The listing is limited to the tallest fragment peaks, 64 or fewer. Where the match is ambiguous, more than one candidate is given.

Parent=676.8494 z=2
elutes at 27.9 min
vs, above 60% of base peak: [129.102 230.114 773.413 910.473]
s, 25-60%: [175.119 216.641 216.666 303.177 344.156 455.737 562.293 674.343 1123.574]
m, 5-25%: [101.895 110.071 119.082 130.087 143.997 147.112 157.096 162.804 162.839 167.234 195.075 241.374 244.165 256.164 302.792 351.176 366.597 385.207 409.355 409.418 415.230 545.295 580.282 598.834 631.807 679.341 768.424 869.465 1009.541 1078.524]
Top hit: TQNVHVEIEQR
Assignment confidence: very strong
Modifications: none | Theoretical neutral mass: 1351.6844 Da | Error: -0.1 ppm | Bonds covered: 8 of 10 | Observed mass: 1351.684 Da | Residues the ladder does not order: T1-Q2, I8-E9
Marked peaks:
H immonium 110.071
y1 175.119
b2 230.114
y2 303.177
b3 344.156
internal NVH 351.176
y7++ 455.737
y4 545.295
y9++ 562.293
b5 580.282
y5 674.343
b6 679.341
y6 773.413
y7 910.473
y8 1009.541
y9 1123.574

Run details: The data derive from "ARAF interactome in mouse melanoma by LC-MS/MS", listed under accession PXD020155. Species: Mus musculus. Conditions of this sample: strain: NRAS-mutated mouse melanoma cells; material: cultured melanoma cells; medium: HAM F-12 with 10% fetal bovine serum; extract: anti-ARAF immunoprecipitation, on-bead tryptic digest. Protease: trypsin. Spectra were recorded on Q Exactive HF-X using HCD fragmentation.